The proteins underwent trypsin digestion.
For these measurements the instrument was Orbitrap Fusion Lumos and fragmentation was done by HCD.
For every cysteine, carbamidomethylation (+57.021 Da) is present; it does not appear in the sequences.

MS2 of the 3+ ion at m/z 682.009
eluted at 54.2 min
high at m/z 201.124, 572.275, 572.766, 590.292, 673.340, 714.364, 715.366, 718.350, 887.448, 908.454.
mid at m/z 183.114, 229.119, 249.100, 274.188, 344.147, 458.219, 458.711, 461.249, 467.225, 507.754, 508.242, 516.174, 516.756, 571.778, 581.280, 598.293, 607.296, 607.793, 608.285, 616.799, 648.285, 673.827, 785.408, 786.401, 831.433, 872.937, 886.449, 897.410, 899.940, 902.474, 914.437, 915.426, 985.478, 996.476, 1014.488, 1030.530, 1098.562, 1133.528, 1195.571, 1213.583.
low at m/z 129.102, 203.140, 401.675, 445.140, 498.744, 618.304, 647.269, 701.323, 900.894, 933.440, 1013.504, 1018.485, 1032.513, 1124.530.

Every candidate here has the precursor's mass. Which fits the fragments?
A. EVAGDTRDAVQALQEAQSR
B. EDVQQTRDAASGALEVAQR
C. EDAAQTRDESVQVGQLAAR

(A)
Matched b and y ions per candidate: 16 for A, 2 for B and 1 for C.

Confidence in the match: 0.99
Peak identities:
201.124	a2
229.119	b2
458.219	b9^2
461.249	y4
498.744	b10-H2O^2
507.754	b10^2
571.778	b11^2
572.275	y5-H2O
590.292	y5
598.293	b12-H2O^2
607.296	b12^2
701.323	y6-NH3
718.350	y6
831.433	y7
872.937	y16^2
897.410	b9-H2O
899.940	y17-NH3^2
902.474	y8
908.454	y17^2
915.426	b9
996.476	b10-H2O
1013.504	y9-NH3
1014.488	b10
1030.530	y9
1124.530	b11-H2O
1195.571	b12-H2O
1213.583	b12
Probable co-eluting peptide: IDDMTAPPMDVR, charge 2, m/z 680.82; its peaks: y2 274.188, b3 344.147, b6 647.269, y6 714.364, y8 886.449